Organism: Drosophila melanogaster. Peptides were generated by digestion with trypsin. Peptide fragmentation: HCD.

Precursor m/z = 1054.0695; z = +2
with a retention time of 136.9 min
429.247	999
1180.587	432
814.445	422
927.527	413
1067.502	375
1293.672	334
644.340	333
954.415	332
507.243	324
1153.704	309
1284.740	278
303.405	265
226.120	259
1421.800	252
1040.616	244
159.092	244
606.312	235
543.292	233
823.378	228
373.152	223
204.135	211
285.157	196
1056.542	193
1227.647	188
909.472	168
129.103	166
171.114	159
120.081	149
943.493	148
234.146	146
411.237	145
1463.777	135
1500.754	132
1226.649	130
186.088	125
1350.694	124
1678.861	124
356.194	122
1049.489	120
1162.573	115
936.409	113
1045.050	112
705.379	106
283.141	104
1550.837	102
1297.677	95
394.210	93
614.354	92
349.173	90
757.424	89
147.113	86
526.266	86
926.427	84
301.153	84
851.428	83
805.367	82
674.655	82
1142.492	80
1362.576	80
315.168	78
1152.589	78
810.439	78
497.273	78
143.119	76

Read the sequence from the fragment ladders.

Precursor m/z 1054.0695, charge 2+, neutral mass 2106.124 Da.

y ions: C-terminus first, starting mass water plus a proton (19.018):
y1 147.113: +128.095 = K
y2 204.135: +57.022 = G
y4 429.247: +225.112 = tentatively P + Q, order unknown
y5 543.292: +114.045 = N
y6 644.340: +101.048 = T
y7 757.424: +113.084 = L/I
y8 814.445: +57.021 = G
y9 927.527: +113.082 = L/I
y10 1040.616: +113.089 = L/I
y11 1153.704: +113.088 = L/I
y12 1284.740: +131.036 = M
y13 1421.800: +137.060 = H
y14 1550.837: +129.037 = E
Whole peptide (MH+) minus the last y ion: 556.29 = an open gap

b series read N-terminus first; origin at a proton (1.007):
b(n) 373.152: +372.145 = a gap consistent with W + W
b(n) 823.378: +450.226 = an open gap
b(n) 954.415: +131.037 = M
b(n) 1067.502: +113.087 = L/I
b(n) 1180.587: +113.085 = L/I
b(n) 1293.672: +113.085 = L/I
b(n) 1350.694: +57.022 = G
b(n) 1463.777: +113.083 = L/I
b(n) 1678.861: +215.084 = tentatively N + T, or Q + S, order unknown

From b 373.152, y 1550.837 and the neutral mass: 184.15 = an open gap

These steps get as far as (372.145 Da)(184.15 Da)EHMLLLGLTN(225.112 Da)GK, leaving the gaps open. L stands for leucine or isoleucine, which have the same mass.

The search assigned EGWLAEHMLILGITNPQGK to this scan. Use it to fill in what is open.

- EGW: calculated 372.143, observed 372.145
- LA: calculated 184.121, observed 184.15
- PQ: calculated 225.111, observed 225.112
Whole peptide: calculated 2106.093 Da, measured 2106.124.

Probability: 90%
Fragment matches: 129.103 -> y1-H2O, 143.119 -> internal-LG-CO, 147.113 -> y1, 159.092 -> immonium W, 171.114 -> internal-LG, 186.088 -> internal-QG, 204.135 -> y2, 226.120 -> internal-PQ, 283.141 -> internal-PQG, 315.168 -> y3-NH3, 373.152 -> b3, 411.237 -> y4-H2O, 429.247 -> y4, 526.266 -> y5-NH3, 543.292 -> y5, 644.340 -> y6, 757.424 -> y7, 805.367 -> b7-H2O, 814.445 -> y8, 823.378 -> b7, 926.427 -> a8, 927.527 -> y9, 936.409 -> b8-H2O, 943.493 -> b17-H2O++, 954.415 -> b8, 1040.616 -> y10, 1045.050 -> precursor-H2O++, 1049.489 -> b9-H2O, 1067.502 -> b9, 1152.589 -> a10, 1153.704 -> y11, 1162.573 -> b10-H2O, 1180.587 -> b10, 1284.740 -> y12, 1293.672 -> b11, 1350.694 -> b12, 1421.800 -> y13, 1463.777 -> b13, 1550.837 -> y14, 1678.861 -> b15